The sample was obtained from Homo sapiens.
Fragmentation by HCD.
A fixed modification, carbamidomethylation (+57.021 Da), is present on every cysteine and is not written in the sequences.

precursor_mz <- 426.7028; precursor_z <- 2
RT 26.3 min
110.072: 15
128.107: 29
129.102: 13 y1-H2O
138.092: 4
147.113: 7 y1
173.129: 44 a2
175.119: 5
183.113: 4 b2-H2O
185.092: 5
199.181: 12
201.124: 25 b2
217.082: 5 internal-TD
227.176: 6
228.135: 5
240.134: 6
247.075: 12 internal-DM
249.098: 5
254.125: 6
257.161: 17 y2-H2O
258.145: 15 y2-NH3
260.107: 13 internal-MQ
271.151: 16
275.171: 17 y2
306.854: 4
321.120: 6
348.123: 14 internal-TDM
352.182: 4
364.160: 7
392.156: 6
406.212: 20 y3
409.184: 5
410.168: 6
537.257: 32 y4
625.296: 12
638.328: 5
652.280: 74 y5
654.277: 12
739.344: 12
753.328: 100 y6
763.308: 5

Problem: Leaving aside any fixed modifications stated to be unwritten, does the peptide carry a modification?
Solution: No, none.

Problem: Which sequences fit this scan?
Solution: VTDMMQK, probability 99%

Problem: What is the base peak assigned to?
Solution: mz=753.328; ion=y6; description=the last 6 residues (TDMMQK), charge 1+